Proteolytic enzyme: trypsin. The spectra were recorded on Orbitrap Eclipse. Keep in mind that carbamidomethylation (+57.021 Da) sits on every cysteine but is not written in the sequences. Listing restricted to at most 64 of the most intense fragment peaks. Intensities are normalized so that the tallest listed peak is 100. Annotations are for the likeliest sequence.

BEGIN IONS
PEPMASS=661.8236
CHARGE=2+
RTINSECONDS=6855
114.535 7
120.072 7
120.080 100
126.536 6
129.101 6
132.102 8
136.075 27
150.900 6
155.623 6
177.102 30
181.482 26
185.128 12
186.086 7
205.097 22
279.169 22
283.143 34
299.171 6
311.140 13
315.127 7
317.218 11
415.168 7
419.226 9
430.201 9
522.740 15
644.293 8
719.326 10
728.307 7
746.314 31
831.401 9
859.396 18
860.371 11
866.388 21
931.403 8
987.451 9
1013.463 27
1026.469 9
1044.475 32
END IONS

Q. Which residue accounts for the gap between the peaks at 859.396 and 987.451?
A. The interval measures 128.055 and matches glutamine (Q), residue mass 128.059.

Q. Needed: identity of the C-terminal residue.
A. L/I (leucine or isoleucine).

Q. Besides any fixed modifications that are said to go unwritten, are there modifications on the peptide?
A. No, there is none to report.

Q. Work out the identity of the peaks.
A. 132.102 (y1 +L), 279.169 (y2 +F), 185.128 (b2 +LA), 746.314 (b7), 859.396 (b8 +L), 987.451 (b9 +Q), 1044.475 (b10 +G), 728.307 (b7-H2O), 1026.469 (b10-H2O), 831.401 (a8), 177.102 (internal-GF-CO), 186.086 (internal-QG), 205.097 (internal-GF), 299.171 (internal-GLQ), 315.127 (internal-ADQ), 120.080 (imm F)

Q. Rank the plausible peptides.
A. LADQCTGLQGFL (very high, 99%)